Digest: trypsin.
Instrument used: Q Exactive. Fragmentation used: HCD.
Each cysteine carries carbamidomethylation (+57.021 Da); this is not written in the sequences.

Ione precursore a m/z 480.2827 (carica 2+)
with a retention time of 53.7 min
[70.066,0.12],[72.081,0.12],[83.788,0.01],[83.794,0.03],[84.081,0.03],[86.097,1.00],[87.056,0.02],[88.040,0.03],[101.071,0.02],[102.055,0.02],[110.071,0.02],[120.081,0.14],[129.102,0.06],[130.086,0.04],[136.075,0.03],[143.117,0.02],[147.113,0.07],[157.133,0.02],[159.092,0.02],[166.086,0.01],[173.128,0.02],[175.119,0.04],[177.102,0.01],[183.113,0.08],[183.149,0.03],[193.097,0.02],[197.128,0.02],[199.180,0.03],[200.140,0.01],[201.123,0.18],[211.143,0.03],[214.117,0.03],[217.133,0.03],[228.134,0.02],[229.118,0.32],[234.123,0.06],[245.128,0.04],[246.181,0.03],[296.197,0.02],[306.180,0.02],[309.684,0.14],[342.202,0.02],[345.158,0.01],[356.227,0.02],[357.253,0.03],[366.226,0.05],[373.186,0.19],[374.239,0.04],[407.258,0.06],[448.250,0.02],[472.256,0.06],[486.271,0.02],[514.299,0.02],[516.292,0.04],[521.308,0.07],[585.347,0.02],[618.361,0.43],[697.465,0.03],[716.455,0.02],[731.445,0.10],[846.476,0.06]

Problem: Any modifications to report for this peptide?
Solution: No.

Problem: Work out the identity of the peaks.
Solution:
147.113 → y1+ +K
246.181 → y2+ +V
374.239 → y3+ +Q
521.308 → y4+ +F
618.361 → y5+ +P
309.684 → y5++
731.445 → y6+ +L
366.226 → y6++
846.476 → y7+ +D
229.118 → b2+ +LD
342.202 → b3+ +L
129.102 → y1-H2O+
130.086 → y1-NH3+
356.227 → y3-H2O+
201.123 → a2+
183.149 → internal LP-CO
200.140 → internal QV-CO
211.143 → internal LP
217.133 → internal PF-CO
228.134 → internal QV
245.128 → internal PF
373.186 → internal PFQ
472.256 → internal PFQV
486.271 → internal LPFQ
70.066 → immonium P
72.081 → immonium V
84.081 → immonium K-NH3
86.097 → immonium L/I
88.040 → immonium D
101.071 → immonium Q
120.081 → immonium F

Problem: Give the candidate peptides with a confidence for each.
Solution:
1. LDLPFQVK [0.99]